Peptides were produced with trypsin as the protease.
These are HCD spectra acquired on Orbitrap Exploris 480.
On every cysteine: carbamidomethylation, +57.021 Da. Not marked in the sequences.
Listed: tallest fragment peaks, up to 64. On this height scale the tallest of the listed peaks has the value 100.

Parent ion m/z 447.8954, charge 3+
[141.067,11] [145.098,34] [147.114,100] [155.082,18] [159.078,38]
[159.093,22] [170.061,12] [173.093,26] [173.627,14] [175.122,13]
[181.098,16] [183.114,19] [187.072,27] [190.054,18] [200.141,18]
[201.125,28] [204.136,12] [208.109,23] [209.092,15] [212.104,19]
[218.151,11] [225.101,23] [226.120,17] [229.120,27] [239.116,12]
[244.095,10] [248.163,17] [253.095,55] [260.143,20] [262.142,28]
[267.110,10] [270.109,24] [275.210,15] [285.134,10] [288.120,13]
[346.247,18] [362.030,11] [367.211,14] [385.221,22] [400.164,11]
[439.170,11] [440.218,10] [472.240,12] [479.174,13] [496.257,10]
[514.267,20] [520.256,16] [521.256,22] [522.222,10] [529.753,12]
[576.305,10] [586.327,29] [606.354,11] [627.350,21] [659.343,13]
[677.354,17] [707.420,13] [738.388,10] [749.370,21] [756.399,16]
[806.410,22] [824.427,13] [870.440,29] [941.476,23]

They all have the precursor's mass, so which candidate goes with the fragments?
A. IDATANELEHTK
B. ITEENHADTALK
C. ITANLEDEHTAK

The answer is A. Matched ions (b and y): 10 for A, 1 for B and 2 for C.

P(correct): 0.99
Fragment matches: {"147.11": "y(1)", "201.13": "a(2)", "229.12": "b(2)", "248.16": "y(2)", "270.11": "internal DAT-H2O", "288.12": "internal DAT", "367.21": "y(3)-H2O", "385.22": "y(3)", "472.24": "b(5)", "496.26": "y(4)-H2O", "514.27": "y(4)", "627.35": "y(5)", "738.39": "y(6)-H2O", "756.40": "y(6)", "870.44": "y(7)", "941.48": "y(8)"}